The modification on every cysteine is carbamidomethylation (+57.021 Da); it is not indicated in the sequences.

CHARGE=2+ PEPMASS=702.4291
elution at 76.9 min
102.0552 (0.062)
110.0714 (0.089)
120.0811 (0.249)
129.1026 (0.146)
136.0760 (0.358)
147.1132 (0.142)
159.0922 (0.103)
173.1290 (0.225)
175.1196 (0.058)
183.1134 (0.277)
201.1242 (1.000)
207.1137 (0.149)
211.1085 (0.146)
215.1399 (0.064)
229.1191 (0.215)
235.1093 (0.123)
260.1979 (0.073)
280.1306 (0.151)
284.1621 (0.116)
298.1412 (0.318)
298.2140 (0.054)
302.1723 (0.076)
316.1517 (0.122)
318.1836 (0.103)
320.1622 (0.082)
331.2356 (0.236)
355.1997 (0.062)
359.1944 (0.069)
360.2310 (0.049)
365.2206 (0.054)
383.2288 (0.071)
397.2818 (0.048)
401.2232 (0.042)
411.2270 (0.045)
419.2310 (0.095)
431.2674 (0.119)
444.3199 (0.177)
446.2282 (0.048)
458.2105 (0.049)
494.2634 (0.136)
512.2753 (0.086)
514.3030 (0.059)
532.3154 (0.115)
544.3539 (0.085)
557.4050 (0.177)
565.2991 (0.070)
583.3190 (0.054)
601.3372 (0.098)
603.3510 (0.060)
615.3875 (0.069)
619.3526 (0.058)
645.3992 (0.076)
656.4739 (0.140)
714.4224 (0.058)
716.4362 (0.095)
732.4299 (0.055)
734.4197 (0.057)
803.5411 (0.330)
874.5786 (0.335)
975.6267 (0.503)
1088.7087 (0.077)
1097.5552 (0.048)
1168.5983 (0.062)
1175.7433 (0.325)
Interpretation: EVSLTAFVLIALK (0.99)
Molecular formula: C67H114N14O18 | Monoisotopic mass: 1402.8436 Da | Intensity explained: 64% | Bond coverage: 11 of 12 | Protein: Complement C3 (C3, A0A6J2C6Z1) | Species: Zalophus californianus | Observed mass: 1402.844 Da
Matched peaks:
102.0552 (0.062) (a(1))
110.0714 (0.089) (unassigned)
120.0811 (0.249) (Imm-F)
129.1026 (0.146) (y(1)-18)
136.0760 (0.358) (unassigned)
147.1132 (0.142) (y(1))
159.0922 (0.103) (unassigned)
173.1290 (0.225) (unassigned)
175.1196 (0.058) (unassigned)
183.1134 (0.277) (unassigned)
201.1242 (1.000) (a(2))
207.1137 (0.149) (unassigned)
211.1085 (0.146) (b(2)-18)
215.1399 (0.064) (int. LT)
229.1191 (0.215) (b(2))
235.1093 (0.123) (unassigned)
260.1979 (0.073) (y(2))
280.1306 (0.151) (unassigned)
284.1621 (0.116) (int. SLT-18)
298.1412 (0.318) (b(3)-18)
298.2140 (0.054) (int. LIA)
302.1723 (0.076) (int. SLT)
316.1517 (0.122) (b(3))
318.1836 (0.103) (int. AFV)
320.1622 (0.082) (int. TAF)
331.2356 (0.236) (y(3))
355.1997 (0.062) (unassigned)
359.1944 (0.069) (unassigned)
360.2310 (0.049) (int. FVL)
365.2206 (0.054) (unassigned)
383.2288 (0.071) (unassigned)
397.2818 (0.048) (int. VLIA)
401.2232 (0.042) (unassigned)
411.2270 (0.045) (b(4)-18)
419.2310 (0.095) (int. TAFV)
431.2674 (0.119) (int. AFVL)
444.3199 (0.177) (y(4))
446.2282 (0.048) (unassigned)
458.2105 (0.049) (unassigned)
494.2634 (0.136) (unassigned)
512.2753 (0.086) (b(5)-18)
514.3030 (0.059) (unassigned)
532.3154 (0.115) (unassigned)
544.3539 (0.085) (unassigned)
557.4050 (0.177) (y(5))
565.2991 (0.070) (unassigned)
583.3190 (0.054) (unassigned)
601.3372 (0.098) (unassigned)
603.3510 (0.060) (unassigned)
615.3875 (0.069) (unassigned)
619.3526 (0.058) (unassigned)
645.3992 (0.076) (unassigned)
656.4739 (0.140) (y(6))
714.4224 (0.058) (unassigned)
716.4362 (0.095) (unassigned)
732.4299 (0.055) (unassigned)
734.4197 (0.057) (unassigned)
803.5411 (0.330) (y(7))
874.5786 (0.335) (y(8))
975.6267 (0.503) (y(9))
1088.7087 (0.077) (y(10))
1097.5552 (0.048) (unassigned)
1168.5983 (0.062) (unassigned)
1175.7433 (0.325) (y(11))

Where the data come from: Source organism: Zalophus californianus. Conditions of this sample: material: plasma, undepleted. The enzyme used for digestion was trypsin. The peptides were measured on Orbitrap Fusion Lumos.